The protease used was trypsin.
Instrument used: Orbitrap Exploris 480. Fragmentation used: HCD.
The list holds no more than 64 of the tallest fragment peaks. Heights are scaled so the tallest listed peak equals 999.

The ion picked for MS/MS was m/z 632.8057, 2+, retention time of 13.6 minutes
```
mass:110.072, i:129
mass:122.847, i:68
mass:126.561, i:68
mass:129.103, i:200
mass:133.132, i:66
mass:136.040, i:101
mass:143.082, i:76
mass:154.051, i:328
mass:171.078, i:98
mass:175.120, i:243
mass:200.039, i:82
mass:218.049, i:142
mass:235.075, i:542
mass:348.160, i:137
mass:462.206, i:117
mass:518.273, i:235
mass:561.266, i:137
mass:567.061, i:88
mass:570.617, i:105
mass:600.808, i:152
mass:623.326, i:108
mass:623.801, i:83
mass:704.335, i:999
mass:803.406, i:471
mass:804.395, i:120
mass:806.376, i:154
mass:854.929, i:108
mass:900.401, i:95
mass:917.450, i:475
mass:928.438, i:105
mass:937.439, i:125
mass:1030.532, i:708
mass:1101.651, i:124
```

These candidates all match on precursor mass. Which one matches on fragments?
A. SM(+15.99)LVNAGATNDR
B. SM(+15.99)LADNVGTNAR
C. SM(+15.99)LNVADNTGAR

Option C. Counting the matched b and y ions gives 7 for A, 6 for B and 10 for C.

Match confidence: 99%
Peak assignments:
- 175.120: y1
- 518.273: y5
- 704.335: y7
- 803.406: y8
- 917.450: y9
- 1030.532: y10
- 235.075: b2
- 348.160: b3
- 462.206: b4
- 561.266: b5
- 171.078: b2-CH4SO
- 600.808: parent-CH4SO 2+
- 623.801: parent-H2O 2+